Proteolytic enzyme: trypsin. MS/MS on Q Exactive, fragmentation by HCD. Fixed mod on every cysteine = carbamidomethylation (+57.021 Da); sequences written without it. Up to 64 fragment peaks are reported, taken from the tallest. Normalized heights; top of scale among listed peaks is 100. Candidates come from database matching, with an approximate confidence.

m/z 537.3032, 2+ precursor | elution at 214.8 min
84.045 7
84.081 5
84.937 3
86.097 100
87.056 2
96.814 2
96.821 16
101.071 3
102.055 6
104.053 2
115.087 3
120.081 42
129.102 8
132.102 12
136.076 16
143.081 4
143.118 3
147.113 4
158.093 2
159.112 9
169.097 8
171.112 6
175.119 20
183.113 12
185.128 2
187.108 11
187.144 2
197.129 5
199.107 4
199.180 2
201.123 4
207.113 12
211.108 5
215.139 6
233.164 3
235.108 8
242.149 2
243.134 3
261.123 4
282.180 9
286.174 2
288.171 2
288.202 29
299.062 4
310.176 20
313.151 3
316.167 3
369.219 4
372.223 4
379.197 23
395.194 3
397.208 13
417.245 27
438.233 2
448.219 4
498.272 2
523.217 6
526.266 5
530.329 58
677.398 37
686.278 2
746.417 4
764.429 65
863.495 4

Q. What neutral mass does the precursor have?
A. A neutral mass of 1072.592 Da follows from (m/z − 1.00728) × 2.

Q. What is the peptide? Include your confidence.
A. (pyro)-QVVSFLELR
Assignment confidence: confident
Alternatives: none close

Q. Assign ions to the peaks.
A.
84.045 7 a1
84.081 5 ?
84.937 3 ?
86.097 100 immonium L/I
87.056 2 ?
96.814 2 ?
96.821 16 ?
101.071 3 immonium Q
102.055 6 immonium E
104.053 2 ?
115.087 3 ?
120.081 42 immonium F
129.102 8 ?
132.102 12 ?
136.076 16 ?
143.081 4 ?
143.118 3 ?
147.113 4 ?
158.093 2 y1-NH3
159.112 9 int. VS-CO
169.097 8 int. VS-H2O
171.112 6 ?
175.119 20 y1
183.113 12 a2
185.128 2 ?
187.108 11 int. VS
187.144 2 ?
197.129 5 ?
199.107 4 ?
199.180 2 ?
201.123 4 ?
207.113 12 int. SF-CO
211.108 5 b2
215.139 6 int. LE-CO
233.164 3 ?
235.108 8 int. SF
242.149 2 ?
243.134 3 int. LE
261.123 4 ?
282.180 9 a3
286.174 2 int. VVS
288.171 2 ?
288.202 29 y2
299.062 4 ?
310.176 20 b3
313.151 3 ?
316.167 3 ?
369.219 4 ?
372.223 4 ?
379.197 23 b4-H2O
395.194 3 ?
397.208 13 b4
417.245 27 y3
438.233 2 ?
448.219 4 ?
498.272 2 ?
523.217 6 ?
526.266 5 b5-H2O
530.329 58 y4
677.398 37 y5
686.278 2 ?
746.417 4 y6-H2O
764.429 65 y6
863.495 4 y7